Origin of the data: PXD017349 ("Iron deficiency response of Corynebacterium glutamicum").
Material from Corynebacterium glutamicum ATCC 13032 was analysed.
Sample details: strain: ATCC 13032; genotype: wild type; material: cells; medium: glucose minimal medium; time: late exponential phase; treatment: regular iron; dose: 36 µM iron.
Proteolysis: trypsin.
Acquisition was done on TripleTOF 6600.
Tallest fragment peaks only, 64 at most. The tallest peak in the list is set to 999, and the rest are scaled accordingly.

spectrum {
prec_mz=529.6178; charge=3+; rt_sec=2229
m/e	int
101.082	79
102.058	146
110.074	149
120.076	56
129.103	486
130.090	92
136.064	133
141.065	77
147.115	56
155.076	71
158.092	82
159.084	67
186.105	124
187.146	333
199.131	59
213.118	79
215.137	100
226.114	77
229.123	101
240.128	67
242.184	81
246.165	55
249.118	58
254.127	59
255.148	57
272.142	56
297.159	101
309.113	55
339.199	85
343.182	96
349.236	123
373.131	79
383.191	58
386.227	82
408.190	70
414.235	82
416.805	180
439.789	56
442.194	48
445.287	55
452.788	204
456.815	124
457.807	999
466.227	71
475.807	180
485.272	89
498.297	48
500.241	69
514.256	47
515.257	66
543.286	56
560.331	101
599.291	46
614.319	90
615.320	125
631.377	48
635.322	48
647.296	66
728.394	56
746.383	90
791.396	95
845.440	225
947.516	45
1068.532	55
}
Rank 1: ADIKDAVENAGEKVK
P(correct): 0.90
Runners-up: none in contention
Mods: none
Calculated mass: 1585.8312 Da
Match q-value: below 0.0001
Taxon: Corynebacterium glutamicum
Neutral mass: 1585.832 Da
Annotated peaks:
147.115 y1
560.331 y5
631.377 y6
543.286 b5
272.142 b5 2+
614.319 b6
514.256 b10 2+
129.103 y1-H2O
728.394 y7-NH3